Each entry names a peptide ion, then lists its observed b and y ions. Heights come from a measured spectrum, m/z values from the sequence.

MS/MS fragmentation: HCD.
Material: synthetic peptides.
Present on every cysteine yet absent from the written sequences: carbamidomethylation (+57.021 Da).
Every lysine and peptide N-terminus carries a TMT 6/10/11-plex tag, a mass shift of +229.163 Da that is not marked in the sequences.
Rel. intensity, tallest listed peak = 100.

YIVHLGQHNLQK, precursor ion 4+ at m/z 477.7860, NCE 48
-----
371.726,"39" <b4++>
376.276,"56" <y1>
393.234,"96" <b1>
456.779,"12" <b6++>
504.334,"28" <y2>
506.318,"97" <b2>
520.808,"6" <b7++>
605.386,"100" <b3>
617.418,"10" <y3>
731.461,"4" <y4>
742.445,"17" <b4>
855.529,"3" <b5>
-----

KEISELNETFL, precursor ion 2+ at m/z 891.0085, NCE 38
-----
132.102,"1" <y1>
279.170,"15" <y2>
380.218,"1" <y3>
523.318,"81" <b5++>
579.860,"51" <b6++>
587.428,"8" <b1>
636.882,"100" <b7++>
701.403,"96" <b8++>
716.471,"13" <b2>
751.927,"32" <b9++>
825.461,"4" <b10++>
829.555,"9" <b3>
916.587,"7" <b4>
1045.629,"21" <b5>
1158.714,"9" <b6>
1272.756,"10" <b7>
1401.799,"6" <b8>
1502.847,"1" <b9>
-----

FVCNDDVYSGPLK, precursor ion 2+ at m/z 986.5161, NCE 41
-----
376.276,"61" <y1>
377.239,"100" <b1>
476.307,"40" <b2>
489.360,"7" <y2>
586.413,"28" <y3>
636.338,"14" <b3>
643.434,"32" <y4>
730.466,"24" <y5>
750.381,"7" <b4>
865.408,"22" <b5>
893.529,"13" <y6>
980.435,"76" <b6>
992.598,"5" <y7>
1079.503,"12" <b7>
1107.625,"3" <y8>
1242.566,"5" <b8>
1329.598,"2" <b9>
1386.620,"2" <b10>
-----

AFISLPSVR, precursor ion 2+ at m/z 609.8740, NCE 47
-----
175.119,"100" <y1>
274.187,"11" <y2>
301.207,"67" <b1>
361.219,"4" <y3>
448.276,"71" <b2>
458.272,"30" <y4>
561.360,"39" <b3>
571.356,"7" <y5>
648.392,"61" <b4>
658.388,"12" <y6>
761.476,"13" <b5>
771.472,"6" <y7>
918.541,"7" <y8>
-----

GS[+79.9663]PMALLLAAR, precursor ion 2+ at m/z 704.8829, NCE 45
-----
175.119,"100" <y1>
246.156,"11" <y2>
287.192,"58" <b1>
454.190,"14" <b2>
543.361,"35" <y5>
682.283,"8" <b4>
727.482,"14" <y7>
753.320,"23" <b5>
858.523,"9" <y8>
866.404,"13" <b6>
955.576,"72" <y9>
979.489,"6" <b7>
-----

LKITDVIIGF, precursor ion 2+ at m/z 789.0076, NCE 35
-----
166.086,"3" <y1>
223.108,"4" <y2>
336.192,"2" <y3>
343.254,"1" <b1>
515.339,"100" <b5++>
564.873,"77" <b6++>
621.415,"56" <b7++>
677.957,"9" <b8++>
700.512,"1" <b2>
706.468,"4" <b9++>
1029.671,"6" <b5>
1128.739,"5" <b6>
1241.823,"3" <b7>
-----

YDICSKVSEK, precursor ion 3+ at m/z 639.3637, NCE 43
-----
376.276,"37" <y1>
393.234,"21" <b1>
505.318,"12" <y2>
508.260,"100" <b2>
524.842,"2" <y5++>
568.358,"4" <y6++>
592.350,"36" <y3>
613.336,"10" <b6++>
621.345,"13" <b3>
648.373,"8" <y7++>
662.870,"3" <b7++>
691.419,"22" <y4>
704.915,"13" <y8++>
706.386,"3" <b8++>
762.429,"5" <y9++>
770.908,"2" <b9++>
781.375,"11" <b4>
1135.709,"1" <y6>
1295.739,"2" <y7>
-----

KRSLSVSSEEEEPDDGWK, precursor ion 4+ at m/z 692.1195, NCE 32
-----
281.681,"2" <y2++>
376.276,"53" <y1>
473.745,"55" <y6++>
478.289,"8" <b9+++>
515.842,"1" <b5++>
521.303,"18" <b10+++>
562.355,"19" <y2>
564.317,"24" <b11+++>
565.377,"3" <b6++>
607.332,"21" <b12+++>
608.893,"4" <b7++>
619.377,"32" <y3>
652.409,"5" <b8++>
678.025,"1" <b14+++>
716.367,"5" <b15+++>
716.930,"27" <b9++>
734.403,"20" <y4>
781.451,"43" <b10++>
845.972,"63" <b11++>
849.430,"18" <y5>
910.494,"100" <b12++>
946.483,"35" <y6>
959.020,"4" <b13++>
1016.534,"4" <b14++>
1074.047,"3" <b15++>
1102.558,"8" <b16++>
-----